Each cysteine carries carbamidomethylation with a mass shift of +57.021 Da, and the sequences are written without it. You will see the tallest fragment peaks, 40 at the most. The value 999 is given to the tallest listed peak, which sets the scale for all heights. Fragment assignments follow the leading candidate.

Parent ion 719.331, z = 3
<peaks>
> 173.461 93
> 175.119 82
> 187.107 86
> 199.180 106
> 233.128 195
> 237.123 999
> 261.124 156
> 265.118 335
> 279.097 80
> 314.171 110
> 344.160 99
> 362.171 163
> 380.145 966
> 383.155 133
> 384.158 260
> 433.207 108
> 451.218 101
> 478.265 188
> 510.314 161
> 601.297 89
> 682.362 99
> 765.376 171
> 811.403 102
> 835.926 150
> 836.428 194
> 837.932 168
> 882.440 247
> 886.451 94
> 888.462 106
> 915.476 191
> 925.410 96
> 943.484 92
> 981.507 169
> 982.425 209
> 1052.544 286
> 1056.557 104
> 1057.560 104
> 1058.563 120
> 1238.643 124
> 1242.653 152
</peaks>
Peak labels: 478.265 y4, 765.376 y7, 925.410 y8, 982.425 y9, 943.484 b9
Best hit: QPLLEFSGACAGCGETPYAK [fairly confident]
Calculated monoisotopic mass: 2154.9714 Da
Intensity explained: 10%
Backbone bonds with an ion: 5 of 19
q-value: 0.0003
Neutral mass: 2154.971 Da
Residues the ladder does not order: Q1-A9, C10-A11, G14-T16, P17-K20

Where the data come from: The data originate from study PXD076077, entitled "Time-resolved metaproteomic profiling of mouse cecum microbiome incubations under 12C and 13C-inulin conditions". Digest: trypsin. Setup: Orbitrap Fusion, HCD.